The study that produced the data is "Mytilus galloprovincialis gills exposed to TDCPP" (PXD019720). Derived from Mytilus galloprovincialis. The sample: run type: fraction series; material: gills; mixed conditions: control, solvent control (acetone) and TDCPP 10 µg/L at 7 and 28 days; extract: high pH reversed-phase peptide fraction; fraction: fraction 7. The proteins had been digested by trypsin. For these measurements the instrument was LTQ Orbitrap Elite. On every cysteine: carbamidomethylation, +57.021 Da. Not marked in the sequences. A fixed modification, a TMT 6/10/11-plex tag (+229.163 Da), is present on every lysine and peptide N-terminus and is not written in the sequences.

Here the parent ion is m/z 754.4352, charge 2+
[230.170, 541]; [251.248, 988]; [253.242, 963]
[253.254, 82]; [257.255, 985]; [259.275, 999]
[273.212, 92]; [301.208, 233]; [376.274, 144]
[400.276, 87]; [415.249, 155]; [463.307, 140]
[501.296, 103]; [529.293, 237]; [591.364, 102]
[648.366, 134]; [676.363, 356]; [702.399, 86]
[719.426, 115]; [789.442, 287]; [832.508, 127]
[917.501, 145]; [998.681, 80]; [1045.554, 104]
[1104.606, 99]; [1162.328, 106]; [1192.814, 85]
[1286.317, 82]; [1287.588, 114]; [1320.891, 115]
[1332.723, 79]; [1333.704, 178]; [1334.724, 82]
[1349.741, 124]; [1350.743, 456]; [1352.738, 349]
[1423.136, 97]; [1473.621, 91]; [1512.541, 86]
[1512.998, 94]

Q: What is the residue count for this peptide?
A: A total of 9 residues.

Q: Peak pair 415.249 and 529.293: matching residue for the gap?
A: Gap of 114.044 observed, consistent with residue mass 114.043 for asparagine (N).

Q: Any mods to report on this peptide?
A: No.

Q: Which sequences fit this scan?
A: ANNFLQQSK (0.99)

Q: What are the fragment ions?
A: 230.170 = cleaved tag | 273.212 = a1 | 301.208 = b1 | 376.274 = y1 | 415.249 = b2 | 463.307 = y2 | 501.296 = a3 | 529.293 = b3 | 591.364 = y3 | 648.366 = a4 | 676.363 = b4 | 702.399 = y4-NH3 | 719.426 = y4 | 789.442 = b5 | 832.508 = y5 | 917.501 = b6 | 1045.554 = b7

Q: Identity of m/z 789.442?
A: Identity of m/z 789.442: b5 - the first 5 residues (ANNFL), charge 1+.